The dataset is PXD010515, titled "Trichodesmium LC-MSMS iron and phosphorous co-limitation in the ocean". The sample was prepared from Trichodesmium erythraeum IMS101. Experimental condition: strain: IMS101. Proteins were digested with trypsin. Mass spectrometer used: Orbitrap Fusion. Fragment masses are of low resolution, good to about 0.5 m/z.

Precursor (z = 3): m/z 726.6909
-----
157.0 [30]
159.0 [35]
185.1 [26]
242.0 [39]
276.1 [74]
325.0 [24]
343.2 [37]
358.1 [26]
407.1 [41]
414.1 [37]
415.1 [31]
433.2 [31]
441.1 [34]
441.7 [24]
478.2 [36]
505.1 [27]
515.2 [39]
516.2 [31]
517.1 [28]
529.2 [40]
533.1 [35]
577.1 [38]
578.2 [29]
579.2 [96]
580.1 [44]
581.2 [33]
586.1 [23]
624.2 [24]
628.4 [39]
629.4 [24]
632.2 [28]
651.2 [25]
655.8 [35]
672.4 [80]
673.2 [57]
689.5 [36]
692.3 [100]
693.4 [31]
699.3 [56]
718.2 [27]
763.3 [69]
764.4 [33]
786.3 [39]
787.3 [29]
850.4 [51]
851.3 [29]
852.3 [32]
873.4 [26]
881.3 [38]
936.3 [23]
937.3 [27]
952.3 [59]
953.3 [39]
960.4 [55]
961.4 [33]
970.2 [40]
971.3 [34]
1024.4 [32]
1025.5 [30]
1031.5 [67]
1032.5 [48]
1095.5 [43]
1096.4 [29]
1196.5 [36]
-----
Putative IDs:
1) FQTFGC[Carbamidomethyl]ASAIASSSALTAM[Oxidation]LK [firm, 99%]
Mods: carbamidomethylation on C6 and oxidation on M19
Monoisotopic mass: 2177.0497 Da
Precursor error: +0.5 ppm
Share of listed intensity explained: 37%
Observed mass: 2177.051 Da
Residues the ladder does not order: F1-Q2, T3-A9, L20-K21
Annotation: y6 692.3; y5 579.2; b2 276.1; y7 763.3; y19 2+ or b9-H2O 952.3; b19 2+ 960.4; y8 850.4; y5 isotope 580.1; y11 1095.5; y3 407.1; b9 970.2; b8-H2O 881.3; y4 478.2; y7 isotope 764.4; y10 1024.4; y6 isotope 693.4; y8 isotope 851.3; y11 isotope 1096.4; y9 937.3